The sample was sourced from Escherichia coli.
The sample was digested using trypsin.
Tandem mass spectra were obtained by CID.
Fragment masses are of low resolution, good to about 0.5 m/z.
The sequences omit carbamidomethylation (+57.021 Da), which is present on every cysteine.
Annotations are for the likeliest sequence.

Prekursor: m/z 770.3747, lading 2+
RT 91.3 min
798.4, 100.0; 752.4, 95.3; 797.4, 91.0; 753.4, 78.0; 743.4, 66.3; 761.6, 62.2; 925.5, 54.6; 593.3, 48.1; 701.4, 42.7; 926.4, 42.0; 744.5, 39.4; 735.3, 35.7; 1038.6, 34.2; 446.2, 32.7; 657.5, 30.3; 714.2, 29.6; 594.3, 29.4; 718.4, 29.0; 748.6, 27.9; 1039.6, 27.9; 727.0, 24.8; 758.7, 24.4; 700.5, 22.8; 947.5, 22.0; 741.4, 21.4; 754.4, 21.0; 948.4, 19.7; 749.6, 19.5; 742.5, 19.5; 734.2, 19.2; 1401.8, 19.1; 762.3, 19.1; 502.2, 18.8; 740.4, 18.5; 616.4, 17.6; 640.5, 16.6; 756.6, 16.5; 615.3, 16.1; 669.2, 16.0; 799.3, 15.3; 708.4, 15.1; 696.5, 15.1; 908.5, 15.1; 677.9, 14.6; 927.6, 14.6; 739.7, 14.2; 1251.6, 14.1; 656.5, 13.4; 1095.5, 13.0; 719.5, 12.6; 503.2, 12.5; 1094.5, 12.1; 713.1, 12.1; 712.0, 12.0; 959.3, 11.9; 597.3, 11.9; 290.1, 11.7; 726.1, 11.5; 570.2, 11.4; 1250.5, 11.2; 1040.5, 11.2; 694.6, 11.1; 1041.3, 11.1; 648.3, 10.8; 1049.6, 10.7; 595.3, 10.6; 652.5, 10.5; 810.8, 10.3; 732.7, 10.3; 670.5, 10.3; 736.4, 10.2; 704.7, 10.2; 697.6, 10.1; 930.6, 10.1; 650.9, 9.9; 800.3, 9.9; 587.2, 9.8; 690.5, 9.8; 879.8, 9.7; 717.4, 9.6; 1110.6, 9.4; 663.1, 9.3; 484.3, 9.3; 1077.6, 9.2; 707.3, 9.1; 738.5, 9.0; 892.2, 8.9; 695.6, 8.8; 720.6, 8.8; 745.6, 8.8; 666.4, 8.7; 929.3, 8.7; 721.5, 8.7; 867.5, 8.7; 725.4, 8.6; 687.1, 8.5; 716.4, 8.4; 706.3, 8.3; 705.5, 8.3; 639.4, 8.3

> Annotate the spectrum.
290.1 → y(2) +DR
446.2 → y(4) +GV
593.3 → y(5) +F
740.4 → y(6) +F
797.4 → y(7) +G
925.5 → y(8) +Q
1038.6 → y(9) +L
656.5 → y(12)++ +DSA
502.2 → b(5)
615.3 → b(6) +L
743.4 → b(7) +Q
947.5 → b(9) +GF
1094.5 → b(10) +F
1250.5 → b(12) +GV
908.5 → y(8)-NH3
484.3 → b(5)-H2O
597.3 → b(6)-H2O
725.4 → b(7)-H2O
761.6 → precursor-H2O++
744.5 → b(7) M+1
1039.6 → y(9) M+1

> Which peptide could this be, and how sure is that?
LDDSALQGFFGVDR
Assignment confidence: 0.99

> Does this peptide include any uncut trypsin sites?
It has none.

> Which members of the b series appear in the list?
b5, b6, b7, b9, b10 and b12.

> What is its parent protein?
Outer membrane protein assembly factor BamD (bamD, P0AC04), residues 119 to 132.

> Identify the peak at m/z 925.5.
Ion: y(8). m/z: 925.5. Corresponds to the last 8 residues (QGFFGVDR), charge 1+.